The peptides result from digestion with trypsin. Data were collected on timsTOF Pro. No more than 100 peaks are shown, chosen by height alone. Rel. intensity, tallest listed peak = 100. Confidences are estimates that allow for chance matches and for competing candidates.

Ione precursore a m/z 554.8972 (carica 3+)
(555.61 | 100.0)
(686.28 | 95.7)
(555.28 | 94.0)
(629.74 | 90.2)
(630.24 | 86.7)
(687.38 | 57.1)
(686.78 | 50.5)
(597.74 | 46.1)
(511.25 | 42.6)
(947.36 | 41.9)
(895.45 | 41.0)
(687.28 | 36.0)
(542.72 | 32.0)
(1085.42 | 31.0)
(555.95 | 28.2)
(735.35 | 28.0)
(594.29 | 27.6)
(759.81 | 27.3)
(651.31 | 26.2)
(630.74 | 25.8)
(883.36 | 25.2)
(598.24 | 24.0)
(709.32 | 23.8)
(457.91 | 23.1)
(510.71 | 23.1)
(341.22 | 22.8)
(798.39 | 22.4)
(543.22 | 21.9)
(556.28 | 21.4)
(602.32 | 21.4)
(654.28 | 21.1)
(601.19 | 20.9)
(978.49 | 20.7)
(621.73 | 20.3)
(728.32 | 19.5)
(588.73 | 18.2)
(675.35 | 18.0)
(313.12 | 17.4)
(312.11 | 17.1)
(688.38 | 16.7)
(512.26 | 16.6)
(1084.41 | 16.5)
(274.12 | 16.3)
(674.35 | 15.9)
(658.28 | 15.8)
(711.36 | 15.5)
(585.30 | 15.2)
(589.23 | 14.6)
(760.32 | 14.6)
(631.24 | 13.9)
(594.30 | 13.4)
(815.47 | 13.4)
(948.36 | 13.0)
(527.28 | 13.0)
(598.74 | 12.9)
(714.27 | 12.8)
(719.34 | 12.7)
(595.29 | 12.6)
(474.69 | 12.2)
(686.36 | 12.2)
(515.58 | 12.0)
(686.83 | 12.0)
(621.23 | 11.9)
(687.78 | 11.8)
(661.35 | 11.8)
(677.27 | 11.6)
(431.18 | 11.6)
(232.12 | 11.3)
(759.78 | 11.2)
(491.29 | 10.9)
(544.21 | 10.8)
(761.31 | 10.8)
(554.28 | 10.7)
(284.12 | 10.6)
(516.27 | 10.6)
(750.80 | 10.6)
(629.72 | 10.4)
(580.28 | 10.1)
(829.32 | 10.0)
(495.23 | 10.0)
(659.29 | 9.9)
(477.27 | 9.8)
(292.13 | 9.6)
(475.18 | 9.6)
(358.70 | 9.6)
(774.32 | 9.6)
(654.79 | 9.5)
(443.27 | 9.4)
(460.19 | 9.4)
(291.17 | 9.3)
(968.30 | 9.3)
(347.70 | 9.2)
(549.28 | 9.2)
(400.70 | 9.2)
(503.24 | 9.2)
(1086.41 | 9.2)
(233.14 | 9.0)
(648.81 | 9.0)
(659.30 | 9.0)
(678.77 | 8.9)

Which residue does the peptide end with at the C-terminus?
Lysine, written K.

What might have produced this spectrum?
GSFIC[Propionamide]HC[Propionamide]DM[Oxidation]GYSGK 99%

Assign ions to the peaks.
274.12 [b3-H2O]; 291.17 [y3]; 292.13 [b3]; 510.71 [y9-CH4SO++]; 511.25 [y5]; 512.26 [y5 M+1]; 542.72 [y9++]; 543.22 [y9++ M+1]; 594.29 [y6-CH4SO]; 595.29 [y6-CH4SO M+1]; 597.74 [y10-CH4SO++]; 598.24 [y10-CH4SO++ M+1]; 601.19 [internal C[Propionamide]HC[Propionamide]D]; 621.23 [y10-NH3++]; 629.74 [y10++]; 630.24 [y10++ M+1]; 654.28 [y11-CH4SO++]; 658.28 [y6]; 659.29 [y6 M+1]; 677.27 [y11-H2O++]; 686.28 [y11++]; 686.78 [y11++ M+1]; 687.28 [y11++ M+2]; 687.78 [y11++ M+3]; 709.32 [y7-CH4SO]; 750.80 [y12-H2O++]; 759.81 [y12++]; 760.32 [y12++ M+1]; 883.36 [y8-CH4SO]; 947.36 [y8]; 948.36 [y8 M+1]; 1084.41 [y9]

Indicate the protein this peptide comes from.
Fibrillin-1 (FBN1, P35555), residues 1301 to 1314.

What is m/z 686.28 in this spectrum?
m/z 686.28 = y11++; the last 11 residues (ICHCDMGYSGK), charge 2+.

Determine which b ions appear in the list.
b3.